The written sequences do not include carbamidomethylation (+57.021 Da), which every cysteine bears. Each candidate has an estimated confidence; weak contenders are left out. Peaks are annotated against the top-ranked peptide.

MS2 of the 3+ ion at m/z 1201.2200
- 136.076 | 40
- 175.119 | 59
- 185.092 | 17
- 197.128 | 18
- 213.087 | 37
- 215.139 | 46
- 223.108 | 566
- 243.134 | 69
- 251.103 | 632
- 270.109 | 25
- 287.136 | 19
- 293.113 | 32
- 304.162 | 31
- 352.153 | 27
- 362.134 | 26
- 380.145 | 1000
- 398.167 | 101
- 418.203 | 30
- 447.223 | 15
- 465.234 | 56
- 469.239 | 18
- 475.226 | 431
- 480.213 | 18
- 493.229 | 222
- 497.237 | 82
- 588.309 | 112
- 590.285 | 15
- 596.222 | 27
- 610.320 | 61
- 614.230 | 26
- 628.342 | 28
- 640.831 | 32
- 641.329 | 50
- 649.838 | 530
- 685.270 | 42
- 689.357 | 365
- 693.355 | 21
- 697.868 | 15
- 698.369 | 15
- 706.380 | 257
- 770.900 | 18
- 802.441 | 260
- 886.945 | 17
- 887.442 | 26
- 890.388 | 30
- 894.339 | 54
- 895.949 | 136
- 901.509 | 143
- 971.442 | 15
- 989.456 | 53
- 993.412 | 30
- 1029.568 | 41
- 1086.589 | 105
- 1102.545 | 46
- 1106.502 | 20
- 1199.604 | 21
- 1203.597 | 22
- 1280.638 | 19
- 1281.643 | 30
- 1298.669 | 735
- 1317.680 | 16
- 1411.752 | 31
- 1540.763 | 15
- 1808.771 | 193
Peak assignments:
- y(1), 175.119
- y(2), 304.162
- y(3), 418.203
- y(4), 475.226
- y(5), 588.309
- y(6), 689.357
- y(7), 802.441
- y(8), 901.509
- y(9), 1029.568
- y(10), 1086.589
- y(12), 1298.669
- y(12)^2, 649.838
- y(13), 1411.752
- y(13)^2, 706.380
- y(14)^2, 770.900
- y(16)^2, 895.949
- y(2)-NH3, 287.136
- y(12)-NH3, 1281.643
- y(12)-H2O^2, 640.831
- y(12)-NH3^2, 641.329
- y(13)-NH3^2, 697.868
- y(16)-H2O^2, 886.945
- y(16)-NH3^2, 887.442
- internal PD-CO, 185.092
- internal IT-H2O, 197.128
- internal PD, 213.087
- internal IT, 215.139
- internal SY-CO, 223.108
- internal EL, 243.134
- internal SY, 251.103
- internal PDG, 270.109
- internal YE, 293.113
- internal SYE-H2O, 362.134
- internal SYE, 380.145
- internal PDGQ, 398.167
- internal SYEL, 493.229
- internal PDGQV, 497.237
- internal PDGQVI, 610.320
- imm(Y), 136.076
- y(13)-NH3^2 M+1, 698.369
Peptide call: [+43.0058]-DSEQEMAMAASSSSVEKSYELPDGQVITIGNER, probability 90%
Modified residues: carbamylation on the N-terminus
Theoretical neutral mass: 3600.6196 Da
Error: +5.2 ppm
Backbone bonds with an ion: 14 of 32
Protein match: Putative beta-actin-like protein 3 (POTEKP, Q9BYX7)
Position in protein: 222-254
Protein's organism: Homo sapiens
Order not fixed by the main ion series: D1-K17, S18-Y19, P22-D23

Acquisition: Organism: Homo sapiens. Ion dissociation was performed by HCD.